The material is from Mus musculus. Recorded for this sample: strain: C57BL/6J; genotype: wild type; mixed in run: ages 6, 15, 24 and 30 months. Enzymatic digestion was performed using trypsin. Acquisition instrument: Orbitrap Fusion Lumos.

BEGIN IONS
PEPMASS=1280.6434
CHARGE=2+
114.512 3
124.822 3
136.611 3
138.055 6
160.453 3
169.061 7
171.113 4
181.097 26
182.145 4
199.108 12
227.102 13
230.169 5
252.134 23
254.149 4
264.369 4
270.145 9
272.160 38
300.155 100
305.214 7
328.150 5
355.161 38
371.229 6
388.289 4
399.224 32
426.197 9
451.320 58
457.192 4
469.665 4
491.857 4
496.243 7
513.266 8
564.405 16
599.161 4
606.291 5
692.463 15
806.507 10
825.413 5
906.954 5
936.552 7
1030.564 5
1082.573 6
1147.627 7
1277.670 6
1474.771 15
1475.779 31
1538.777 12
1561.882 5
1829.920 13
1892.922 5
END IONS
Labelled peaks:
| m/z | ion |
|---|---|
| 169.061 | b2-H2O+ |
| 171.113 | internal GL |
| 181.097 | internal PT-H2O |
| 199.108 | internal PT |
| 227.102 | internal PE |
| 252.134 | internal PTA-H2O |
| 270.145 | internal PTA |
| 272.160 | a3+ |
| 300.155 | b3+ |
| 305.214 | intact tag |
| 328.150 | internal PTE |
| 355.161 | internal PEQ |
| 371.229 | a4+ |
| 399.224 | b4+ |
| 426.197 | internal APEQ |
| 451.320 | y1+ |
| 457.192 | internal PTEE |
| 496.243 | internal PTAPE |
| 564.405 | y2+ |
| 692.463 | y3+ |
| 806.507 | y4+ |
| 1147.627 | y7-CH4SO+ |
| 1474.771 | y10-CH4SO+ |
| 1538.777 | y10+ |
| 1892.922 | y13+ |
ID: (ac)-SGLVPTAPEQPTEEM(ox)ENQIK(tmtpro) (good, 90%)
Theoretical neutral mass: 2559.2699 Da
Intensity explained: 77%
Cleavages seen: 8 of 19
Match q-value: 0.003
From protein: Phospholipid scramblase 4 (Plscr4, P58196)